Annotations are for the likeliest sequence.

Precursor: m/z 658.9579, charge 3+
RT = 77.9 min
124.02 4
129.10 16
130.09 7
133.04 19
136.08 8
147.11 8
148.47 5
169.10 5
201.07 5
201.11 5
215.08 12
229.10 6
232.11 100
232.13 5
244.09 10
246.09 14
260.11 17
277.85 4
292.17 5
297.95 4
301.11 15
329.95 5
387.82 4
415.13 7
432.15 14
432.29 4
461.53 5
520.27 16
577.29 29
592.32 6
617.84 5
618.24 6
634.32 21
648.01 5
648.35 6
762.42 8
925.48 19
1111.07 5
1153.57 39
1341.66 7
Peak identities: 147.11 y1 | 520.27 y4 | 634.32 y5 | 762.42 y6 | 925.48 y7 | 1153.57 y9 | 577.29 y9^2+ | 260.11 b2 | 129.10 y1-H2O | 130.09 y1-NH3 | 133.04 a1 | 232.11 a2 | 201.11 internal-MP-CO | 229.10 internal-MP | 244.09 internal-NE | 246.09 internal-MN | 292.17 internal-YK | 301.11 internal-NEG | 432.15 internal-MNEG | 136.08 imm. Y
Best hit: C(cam)VMNEGMPMYKNPFEK - 90%
Calculated mass: 1973.8508 Da
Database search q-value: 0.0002

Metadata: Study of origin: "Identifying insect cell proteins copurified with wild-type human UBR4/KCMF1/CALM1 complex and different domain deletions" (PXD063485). This one is from Trichoplusia ni. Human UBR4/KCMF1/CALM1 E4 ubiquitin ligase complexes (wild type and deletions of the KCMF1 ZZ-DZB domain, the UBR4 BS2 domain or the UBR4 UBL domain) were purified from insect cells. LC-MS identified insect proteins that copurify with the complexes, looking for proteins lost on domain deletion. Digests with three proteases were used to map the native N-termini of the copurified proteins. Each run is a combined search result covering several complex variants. Recorded for this sample: strain: High Five cells; material: purified recombinant human UBR4/KCMF1/CALM1 complex with copurified insect proteins; extract: HisTrap affinity and size-exclusion purification. The protein sample was treated with trypsin for digestion. Acquisition: HCD on Orbitrap Exploris 480.